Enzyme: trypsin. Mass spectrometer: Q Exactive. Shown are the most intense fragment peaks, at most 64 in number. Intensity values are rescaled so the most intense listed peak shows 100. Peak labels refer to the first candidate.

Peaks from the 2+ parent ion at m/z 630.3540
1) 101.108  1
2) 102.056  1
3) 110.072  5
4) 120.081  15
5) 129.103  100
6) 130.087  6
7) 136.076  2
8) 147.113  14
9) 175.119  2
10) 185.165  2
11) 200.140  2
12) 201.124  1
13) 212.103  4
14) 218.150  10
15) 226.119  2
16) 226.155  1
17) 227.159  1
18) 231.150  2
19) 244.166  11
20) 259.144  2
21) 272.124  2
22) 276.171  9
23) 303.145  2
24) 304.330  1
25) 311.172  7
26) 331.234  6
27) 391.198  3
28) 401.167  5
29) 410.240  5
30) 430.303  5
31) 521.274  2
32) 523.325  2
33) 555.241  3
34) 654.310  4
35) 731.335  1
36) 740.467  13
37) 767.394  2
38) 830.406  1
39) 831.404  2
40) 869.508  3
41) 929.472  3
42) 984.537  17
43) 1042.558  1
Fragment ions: 147.11 = y1 | 218.15 = y2 | 331.23 = y3 | 430.30 = y4 | 740.47 = y7 | 869.51 = y8 | 984.54 = y9 | 276.17 = b2 | 391.20 = b3 | 731.34 = b6 | 830.41 = b7 | 929.47 = b8 | 1042.56 = b9 | 129.10 = y1-H2O | 130.09 = y1-NH3 | 200.14 = y2-H2O | 201.12 = y2-NH3 | 259.14 = b2-NH3 | 311.17 = PNV internal | 410.24 = PNVV internal | 523.33 = PNVVI internal | 101.11 = immonium K | 102.06 = immonium E | 120.08 = immonium F
Proposed sequence: FKDEPNVVIAK [99%]
Modifications: none
Calculated monoisotopic mass: 1258.6921 Da
Precursor mass error: +1.0 ppm
Share of listed intensity explained: 80%
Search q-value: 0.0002
Measured neutral mass: 1258.693 Da
Order not shown by the fragments: F1-K2, P5-N6